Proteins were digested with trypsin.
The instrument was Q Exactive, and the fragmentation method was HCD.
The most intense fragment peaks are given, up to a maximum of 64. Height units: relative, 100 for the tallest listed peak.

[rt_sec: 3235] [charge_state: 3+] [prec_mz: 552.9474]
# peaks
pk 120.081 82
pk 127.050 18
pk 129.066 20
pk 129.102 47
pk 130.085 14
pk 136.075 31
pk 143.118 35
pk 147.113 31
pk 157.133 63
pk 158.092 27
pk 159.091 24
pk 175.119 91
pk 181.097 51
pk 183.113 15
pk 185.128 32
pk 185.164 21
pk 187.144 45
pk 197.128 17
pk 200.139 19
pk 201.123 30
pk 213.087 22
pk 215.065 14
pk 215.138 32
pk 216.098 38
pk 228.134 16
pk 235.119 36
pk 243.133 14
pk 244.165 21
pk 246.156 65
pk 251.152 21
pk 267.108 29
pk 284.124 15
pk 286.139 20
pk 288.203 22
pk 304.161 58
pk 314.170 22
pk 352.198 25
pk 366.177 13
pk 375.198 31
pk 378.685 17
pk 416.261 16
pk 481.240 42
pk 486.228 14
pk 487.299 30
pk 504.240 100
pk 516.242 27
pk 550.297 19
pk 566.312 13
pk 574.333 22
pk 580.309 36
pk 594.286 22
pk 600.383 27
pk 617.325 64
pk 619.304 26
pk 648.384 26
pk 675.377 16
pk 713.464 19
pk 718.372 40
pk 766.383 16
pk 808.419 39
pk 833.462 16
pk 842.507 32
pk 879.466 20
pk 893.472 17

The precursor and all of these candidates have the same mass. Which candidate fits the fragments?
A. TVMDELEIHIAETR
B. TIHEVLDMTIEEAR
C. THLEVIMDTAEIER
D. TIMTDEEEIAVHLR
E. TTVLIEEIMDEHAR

Select B (TIHEVLDMTIEEAR). Matches (b and y ions) = 2 for A, 11 for B, 7 for C, 3 for D and 2 for E.

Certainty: confident, 99%
Annotated peaks:
ion	m/z
y1-NH3	158.092
y1	175.119
a2	187.144
b2-H2O	197.128
b2	215.138
y2	246.156
b3	352.198
internal HEV	366.177
y3	375.198
b4	481.240
y4-H2O	486.228
y4	504.240
b5	580.309
y5	617.325
b6-H2O	675.377
y6	718.372
b7	808.419